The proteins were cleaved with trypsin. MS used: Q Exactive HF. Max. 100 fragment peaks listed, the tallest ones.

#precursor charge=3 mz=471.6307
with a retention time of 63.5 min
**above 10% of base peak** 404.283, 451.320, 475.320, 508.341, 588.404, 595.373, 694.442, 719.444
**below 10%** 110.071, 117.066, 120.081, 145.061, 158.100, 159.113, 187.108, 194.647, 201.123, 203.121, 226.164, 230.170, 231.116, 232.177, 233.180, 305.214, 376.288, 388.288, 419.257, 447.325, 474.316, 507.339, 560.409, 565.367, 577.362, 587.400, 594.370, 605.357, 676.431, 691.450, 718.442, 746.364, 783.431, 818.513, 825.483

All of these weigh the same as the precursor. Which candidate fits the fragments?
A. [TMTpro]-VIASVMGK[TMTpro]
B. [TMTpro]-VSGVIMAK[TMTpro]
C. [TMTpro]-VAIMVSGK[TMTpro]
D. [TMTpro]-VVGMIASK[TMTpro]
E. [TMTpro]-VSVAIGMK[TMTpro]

C

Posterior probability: 99%
Ions assigned: 451.32 is y1, 226.16 is y1²⁺, 508.34 is y2, 595.37 is y3, 694.44 is y4, 825.48 is y5, 404.28 is b1, 475.32 is b2, 588.40 is b3, 719.44 is b4, 818.51 is b5, 577.36 is y3-H2O, 676.43 is y4-H2O, 376.29 is a1, 447.33 is a2, 560.41 is a3, 691.45 is a4, 117.07 is internal SG-CO, 145.06 is internal SG, 159.11 is internal VS-CO, 187.11 is internal VS, 203.12 is internal MV-CO, 231.12 is internal MV, 305.21 is cleaved tag